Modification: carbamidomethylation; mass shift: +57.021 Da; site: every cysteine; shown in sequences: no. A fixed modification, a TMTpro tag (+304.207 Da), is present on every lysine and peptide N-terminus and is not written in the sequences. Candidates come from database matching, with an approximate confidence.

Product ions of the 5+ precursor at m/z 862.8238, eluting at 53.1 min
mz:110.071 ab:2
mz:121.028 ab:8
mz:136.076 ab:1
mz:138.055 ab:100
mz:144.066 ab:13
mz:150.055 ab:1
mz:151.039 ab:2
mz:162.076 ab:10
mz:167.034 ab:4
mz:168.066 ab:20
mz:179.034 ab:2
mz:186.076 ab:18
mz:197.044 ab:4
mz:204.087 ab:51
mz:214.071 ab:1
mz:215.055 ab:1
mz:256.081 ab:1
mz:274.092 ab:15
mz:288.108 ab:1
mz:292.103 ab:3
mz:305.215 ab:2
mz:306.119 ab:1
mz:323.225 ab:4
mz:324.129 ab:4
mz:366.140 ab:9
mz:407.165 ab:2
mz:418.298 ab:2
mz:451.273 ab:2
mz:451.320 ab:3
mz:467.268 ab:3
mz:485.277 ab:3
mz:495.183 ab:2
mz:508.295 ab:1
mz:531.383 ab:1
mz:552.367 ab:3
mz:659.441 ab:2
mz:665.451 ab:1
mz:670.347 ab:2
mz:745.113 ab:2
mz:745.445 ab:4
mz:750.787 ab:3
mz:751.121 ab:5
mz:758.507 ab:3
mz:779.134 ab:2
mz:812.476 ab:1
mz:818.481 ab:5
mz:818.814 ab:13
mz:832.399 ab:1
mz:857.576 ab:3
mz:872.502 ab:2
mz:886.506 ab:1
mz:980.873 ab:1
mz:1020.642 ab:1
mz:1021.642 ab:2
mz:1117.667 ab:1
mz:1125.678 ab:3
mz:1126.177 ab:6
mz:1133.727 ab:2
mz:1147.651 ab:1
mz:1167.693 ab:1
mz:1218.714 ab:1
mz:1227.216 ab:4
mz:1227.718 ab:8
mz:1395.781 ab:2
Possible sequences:
  LLQVVYLHSNNITK carrying about 2060 Da of N-glycan of unsettled composition	90%
Fragment matches: 110.071: imm H; 136.076: imm Y; 138.055: HexNAc fragment; 144.066: HexNAc fragment; 168.066: HexNAc-2H2O; 186.076: HexNAc-H2O; 204.087: HexNAc; 274.092: NeuAc-H2O; 292.103: NeuAc; 305.215: cleaved tag; 366.140: HexHexNAc; 418.298: b1; 451.320: y1; 531.383: b2; 552.367: y2; 659.441: b3; 665.451: y3; 750.787: Y0^3; 751.121: Y0^3+i; 758.507: b4; 818.481: Y1^3; 818.814: Y1^3+i; 857.576: b5; 1020.642: b6; 1021.642: b6+i; 1125.678: Y0^2; 1126.177: Y0^2+i; 1133.727: b7; 1227.216: Y1^2; 1227.718: Y1^2+i

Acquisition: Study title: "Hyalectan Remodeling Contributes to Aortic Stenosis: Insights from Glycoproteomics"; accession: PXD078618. The sample was obtained from Homo sapiens. Guanidine HCl extracts of valve leaflets; reduction, alkylation, trypsin/LysC digestion, C18 cleanup, TMTpro 16plex labelling, HILIC-Z glycopeptide enrichment into 16 fractions; nanoLC C18 on Orbitrap Ascend with HCD-alt-EThcD. Proteins were digested with trypsin. Note that the data were acquired on Orbitrap Ascend with HCD fragmentation.